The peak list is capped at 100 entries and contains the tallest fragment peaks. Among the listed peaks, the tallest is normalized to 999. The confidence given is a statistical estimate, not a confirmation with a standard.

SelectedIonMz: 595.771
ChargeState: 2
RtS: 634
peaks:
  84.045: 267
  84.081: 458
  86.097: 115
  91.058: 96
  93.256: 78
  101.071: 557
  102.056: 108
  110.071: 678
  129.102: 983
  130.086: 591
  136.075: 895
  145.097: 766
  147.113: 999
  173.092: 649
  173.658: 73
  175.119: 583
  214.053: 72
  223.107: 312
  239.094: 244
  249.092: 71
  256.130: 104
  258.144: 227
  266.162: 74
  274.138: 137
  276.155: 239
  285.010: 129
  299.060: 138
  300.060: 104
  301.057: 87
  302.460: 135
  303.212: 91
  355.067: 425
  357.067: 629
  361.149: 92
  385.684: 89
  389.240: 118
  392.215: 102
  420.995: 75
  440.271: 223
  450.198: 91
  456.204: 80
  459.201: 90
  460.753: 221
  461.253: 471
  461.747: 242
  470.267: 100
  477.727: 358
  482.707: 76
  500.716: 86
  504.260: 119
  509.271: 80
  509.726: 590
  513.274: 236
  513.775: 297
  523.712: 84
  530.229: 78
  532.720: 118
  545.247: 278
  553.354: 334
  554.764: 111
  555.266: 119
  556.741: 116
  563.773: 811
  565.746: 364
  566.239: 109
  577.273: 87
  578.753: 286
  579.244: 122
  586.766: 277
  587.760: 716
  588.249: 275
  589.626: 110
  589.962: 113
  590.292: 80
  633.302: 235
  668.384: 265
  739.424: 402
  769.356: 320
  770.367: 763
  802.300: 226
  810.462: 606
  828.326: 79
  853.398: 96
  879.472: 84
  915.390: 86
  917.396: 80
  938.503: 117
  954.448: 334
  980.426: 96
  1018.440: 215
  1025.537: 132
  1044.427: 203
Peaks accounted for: 147.113: y1 +K, 276.155: y2 +E, 389.240: y3 +L, 504.260: y4 +D, 633.302: y5 +E, 770.367: y6 +H, 385.684: y6^2, 917.396: y7 +M(+15.99), 459.201: y7^2, 1018.440: y8 +T, 509.726: y8^2, 545.247: y9^2 +A, 173.092: b2 +TA, 274.138: b3 +T, 802.300: b7, 915.390: b8 +L, 1044.427: b9 +E, 129.102: y1-H2O, 130.086: y1-NH3, 258.144: y2-H2O, 853.398: y7-CH4SO, 450.198: y7-H2O^2, 954.448: y8-CH4SO, 477.727: y8-CH4SO^2, 500.716: y8-H2O^2, 256.130: b3-H2O, 980.426: b9-CH4SO, 145.097: a2, 563.773: parent-CH4SO^2, 586.766: parent-H2O^2, 84.045: E-H2O immonium, 84.081: K-NH3 immonium, 86.097: L/I immonium, 102.056: E immonium, 110.071: H immonium
Candidate: TATM(+15.99)HEDLEK (confidence 99%)
Molecular formula: C48H79N13O20S; Theoretical neutral mass: 1189.5285 Da; Share of listed intensity explained: 48%; Cleavages seen: 9 of 9; Precursor neutral mass: 1189.527 Da; Order taken from the database: none

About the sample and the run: The sample was obtained from Nasonia vitripennis. Digestion: trypsin. MS used: Q Exactive HF.